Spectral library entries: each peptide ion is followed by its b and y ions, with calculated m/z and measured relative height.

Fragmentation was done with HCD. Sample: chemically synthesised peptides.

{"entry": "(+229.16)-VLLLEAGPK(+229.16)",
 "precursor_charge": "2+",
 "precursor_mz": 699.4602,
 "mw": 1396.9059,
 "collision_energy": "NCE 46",
 "peaks": [[329.239, 100, "b1"], [376.276, 18, "y1"], [442.323, 90, "b2"], [473.328, 36, "y2"], [530.350, 32, "y3"], [555.407, 60, "b3"], [601.387, 24, "y4"], [668.491, 21, "b4"], [730.430, 9, "y5"], [797.533, 19, "b5"], [843.514, 7, "y6"], [868.570, 4, "b6"], [925.592, 2, "b7"], [956.598, 3, "y7"], [1069.682, 2, "y8"]]}

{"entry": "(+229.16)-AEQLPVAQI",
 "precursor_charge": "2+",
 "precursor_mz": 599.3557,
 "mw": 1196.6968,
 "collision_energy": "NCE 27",
 "peaks": [[132.102, 1, "y1"], [260.160, 19, "y2"], [331.198, 12, "y3"], [430.250, 2, "b2"], [527.319, 16, "y5"], [558.308, 14, "b3"], [640.403, 1, "y6"], [671.393, 100, "b4"], [768.445, 3, "b5"], [867.514, 54, "b6"], [938.551, 44, "b7"], [1066.609, 4, "b8"]]}

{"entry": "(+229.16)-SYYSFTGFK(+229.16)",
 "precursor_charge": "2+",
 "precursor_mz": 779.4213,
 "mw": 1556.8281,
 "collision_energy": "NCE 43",
 "peaks": [[317.202, 100, "b1"], [376.276, 55, "y1"], [480.266, 73, "b2"], [523.344, 21, "y2"], [580.366, 44, "y3"], [643.329, 48, "b3"], [681.413, 40, "y4"], [730.361, 49, "b4"], [828.482, 15, "y5"], [877.429, 14, "b5"], [915.514, 19, "y6"], [978.477, 11, "b6"], [1035.499, 9, "b7"], [1078.577, 8, "y7"], [1182.567, 4, "b8"], [1241.640, 6, "y8"]]}

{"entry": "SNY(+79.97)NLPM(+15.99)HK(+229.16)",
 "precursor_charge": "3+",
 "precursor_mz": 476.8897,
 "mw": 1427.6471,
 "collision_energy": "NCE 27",
 "peaks": [[202.082, 21, "b2"], [257.171, 12, "y2^2+"], [330.689, 4, "y3^2+"], [376.276, 19, "y1"], [379.215, 100, "y4^2+"], [435.757, 21, "y5^2+"], [445.112, 12, "b3"], [492.779, 16, "y6^2+"], [513.335, 24, "y2"], [527.197, 3, "b8^2+"], [559.155, 9, "b4"], [614.293, 81, "y7^2+"], [671.315, 11, "y8^2+"], [672.239, 12, "b5"], [757.423, 9, "y4"]]}

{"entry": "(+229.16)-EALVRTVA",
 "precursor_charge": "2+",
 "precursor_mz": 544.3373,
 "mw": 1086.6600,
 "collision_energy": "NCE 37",
 "peaks": [[189.123, 5, "y2"], [359.213, 15, "b1"], [399.755, 27, "b5^2+"], [430.250, 14, "b2"], [446.272, 2, "y4"], [450.279, 11, "b6^2+"], [499.813, 11, "b7^2+"], [543.334, 38, "b3"], [545.341, 100, "y5"], [642.402, 17, "b4"], [658.425, 5, "y6"], [729.462, 16, "y7"]]}

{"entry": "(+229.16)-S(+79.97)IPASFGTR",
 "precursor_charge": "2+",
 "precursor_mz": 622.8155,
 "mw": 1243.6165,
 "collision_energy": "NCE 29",
 "peaks": [[175.119, 44, "y1"], [276.167, 5, "y2"], [333.188, 13, "y3"], [368.193, 5, "y7^2+"], [397.169, 75, "b1"], [480.257, 11, "y4"], [510.253, 12, "b2"], [567.289, 10, "y5"], [638.326, 4, "y6"], [678.343, 9, "b4"], [735.378, 100, "y7"], [765.375, 3, "b5"], [848.462, 35, "y8"], [912.443, 2, "b6"], [969.464, 3, "b7"], [1070.512, 1, "b8"]]}

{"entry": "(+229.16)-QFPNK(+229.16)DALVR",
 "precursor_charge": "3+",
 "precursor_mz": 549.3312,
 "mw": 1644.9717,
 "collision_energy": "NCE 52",
 "peaks": [[120.081, 31, "imm(F)"], [175.119, 94, "y1"], [274.187, 9, "y2"], [358.229, 100, "b1"], [387.271, 6, "y3"], [458.309, 67, "y4"], [505.297, 50, "b2"], [537.329, 3, "b5^2+"], [571.348, 1, "y8^2+"], [573.336, 7, "y5"], [594.843, 31, "b6^2+"], [602.350, 2, "b3"], [630.361, 3, "b7^2+"], [716.393, 5, "b4"], [1141.689, 2, "y8"]]}

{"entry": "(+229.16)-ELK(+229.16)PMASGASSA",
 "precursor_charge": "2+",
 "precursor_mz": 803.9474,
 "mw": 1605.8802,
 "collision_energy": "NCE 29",
 "peaks": [[177.087, 4, "y2"], [264.119, 3, "y3"], [359.213, 15, "b1"], [472.297, 8, "b2"], [479.210, 3, "y6"], [550.247, 2, "y7"], [564.846, 30, "b6^2+"], [608.362, 28, "b7^2+"], [636.873, 42, "b8^2+"], [672.391, 100, "b9^2+"], [715.908, 80, "b10^2+"], [759.424, 50, "b11^2+"], [778.340, 20, "y9"], [829.555, 33, "b3"], [1057.648, 4, "b5"], [1128.685, 7, "b6"], [1135.598, 6, "y10"], [1215.717, 3, "b7"], [1248.682, 8, "y11"], [1272.739, 3, "b8"], [1343.776, 2, "b9"]]}

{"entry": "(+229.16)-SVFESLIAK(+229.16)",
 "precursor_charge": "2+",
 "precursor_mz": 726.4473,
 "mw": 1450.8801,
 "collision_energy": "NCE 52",
 "peaks": [[317.202, 100, "b1"], [376.276, 21, "y1"], [416.271, 44, "b2"], [447.313, 16, "y2"], [560.397, 4, "y3"], [563.339, 25, "b3"], [692.382, 31, "b4"], [760.513, 1, "y5"], [779.414, 19, "b5"], [892.498, 2, "b6"]]}

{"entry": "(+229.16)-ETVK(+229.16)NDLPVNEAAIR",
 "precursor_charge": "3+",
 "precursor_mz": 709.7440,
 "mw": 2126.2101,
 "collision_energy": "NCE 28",
 "peaks": [[175.119, 19, "y1"], [359.213, 8, "b1"], [430.277, 15, "y4"], [458.797, 6, "b4^2+"], [460.260, 6, "b2"], [515.818, 3, "b5^2+"], [559.320, 6, "y5"], [573.332, 100, "b6^2+"], [629.874, 32, "b7^2+"], [673.363, 6, "y6"], [678.400, 5, "b8^2+"], [727.935, 8, "b9^2+"], [772.431, 5, "y7"], [784.956, 11, "b10^2+"], [834.486, 3, "y13^2+"], [849.477, 11, "b11^2+"], [869.484, 34, "y8"], [884.996, 13, "b12^2+"], [920.514, 8, "b13^2+"], [977.057, 6, "b14^2+"], [982.568, 37, "y9"], [1097.595, 3, "y10"], [1145.657, 5, "b6"], [1211.638, 5, "y11"], [1258.741, 3, "b7"]]}

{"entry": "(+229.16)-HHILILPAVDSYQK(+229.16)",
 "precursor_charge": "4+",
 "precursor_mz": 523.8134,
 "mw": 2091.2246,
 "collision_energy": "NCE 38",
 "peaks": [[244.157, 11, "b4^3+"], [252.648, 12, "b2^2+"], [252.671, 2, "y2^2+"], [309.190, 45, "b3^2+"], [334.202, 4, "y3^2+"], [365.732, 100, "b4^2+"], [367.229, 12, "b1"], [376.276, 73, "y1"], [422.274, 85, "b5^2+"], [478.816, 51, "b6^2+"], [504.334, 72, "y2"], [527.342, 15, "b7^2+"], [562.861, 25, "b8^2+"], [617.372, 18, "b3"], [667.398, 17, "y3"], [730.456, 22, "b4"], [754.430, 10, "y4"], [843.540, 29, "b5"], [869.457, 6, "y5"], [956.624, 23, "b6"]]}

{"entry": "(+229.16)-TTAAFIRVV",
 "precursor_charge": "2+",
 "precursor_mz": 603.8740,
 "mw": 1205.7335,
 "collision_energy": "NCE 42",
 "peaks": [[118.086, 3, "y1"], [217.155, 8, "y2"], [331.218, 19, "b1"], [373.256, 9, "y3"], [388.245, 3, "y7^2+"], [432.266, 12, "b2"], [486.340, 6, "y4"], [495.800, 34, "b7^2+"], [503.303, 30, "b3"], [545.335, 4, "b8^2+"], [574.340, 100, "b4"], [633.408, 5, "y5"], [704.445, 7, "y6"], [721.408, 82, "b5"], [775.482, 11, "y7"], [834.492, 17, "b6"], [876.530, 14, "y8"]]}